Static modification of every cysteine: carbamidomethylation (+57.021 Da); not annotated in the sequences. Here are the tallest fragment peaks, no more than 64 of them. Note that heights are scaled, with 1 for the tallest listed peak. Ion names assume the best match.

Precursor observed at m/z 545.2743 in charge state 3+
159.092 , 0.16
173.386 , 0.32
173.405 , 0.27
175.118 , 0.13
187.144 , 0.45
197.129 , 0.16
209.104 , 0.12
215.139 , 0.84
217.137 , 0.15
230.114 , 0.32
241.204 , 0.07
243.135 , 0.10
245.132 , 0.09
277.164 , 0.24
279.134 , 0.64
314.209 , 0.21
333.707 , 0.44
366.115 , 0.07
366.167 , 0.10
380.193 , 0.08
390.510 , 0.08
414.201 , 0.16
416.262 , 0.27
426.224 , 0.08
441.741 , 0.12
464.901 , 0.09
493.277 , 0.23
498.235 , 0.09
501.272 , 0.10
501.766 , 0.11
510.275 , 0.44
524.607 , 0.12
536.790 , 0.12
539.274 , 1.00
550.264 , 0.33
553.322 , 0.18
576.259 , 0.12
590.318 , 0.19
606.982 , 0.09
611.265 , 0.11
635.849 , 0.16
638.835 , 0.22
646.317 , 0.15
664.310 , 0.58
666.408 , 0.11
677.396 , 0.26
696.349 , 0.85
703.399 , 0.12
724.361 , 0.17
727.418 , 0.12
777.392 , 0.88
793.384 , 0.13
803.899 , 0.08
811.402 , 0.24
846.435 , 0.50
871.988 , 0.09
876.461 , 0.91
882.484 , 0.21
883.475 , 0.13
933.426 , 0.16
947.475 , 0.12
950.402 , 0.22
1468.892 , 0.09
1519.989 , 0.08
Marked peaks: 175.118 y1, 416.262 y3, 553.322 y4, 277.164 y4++, 666.408 y5, 333.707 y5++, 882.484 y7, 441.741 y7++, 510.275 y8++, 638.835 y10++, 426.224 y10+++, 696.349 y11++, 243.135 b2, 501.272 y8-H2O++, 501.766 y8-NH3++, 536.790 y9-H2O++, 950.402 b8-H2O, 215.139 a2, 539.274 parent-H2O+++, 159.092 imm(W)
Candidates: {"EIDWAHTDLHIQR": "99%"}
Modifications: none | Monoisotopic mass: 1632.8009 Da | Precursor mass error: +0.1 ppm | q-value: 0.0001 | Organism: Ferrimicrobium acidiphilum | Observed mass: 1632.801 Da
Likely interfering peptide: TLVINPYDR (2+), giving 314.209 b3, 550.264 y4, 664.310 y5, 777.392 y6, 876.461 y7

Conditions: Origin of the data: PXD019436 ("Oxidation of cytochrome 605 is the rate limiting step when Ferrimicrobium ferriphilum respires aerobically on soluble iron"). The sample was obtained from Ferrimicrobium acidiphilum DSM 19497. The sample: run type: fraction series; strain: DSM 19497; material: cells; fraction: basic reverse phase fraction 08. Enzymatic digestion was performed using trypsin. Spectra from Orbitrap Fusion, fragmentation method HCD.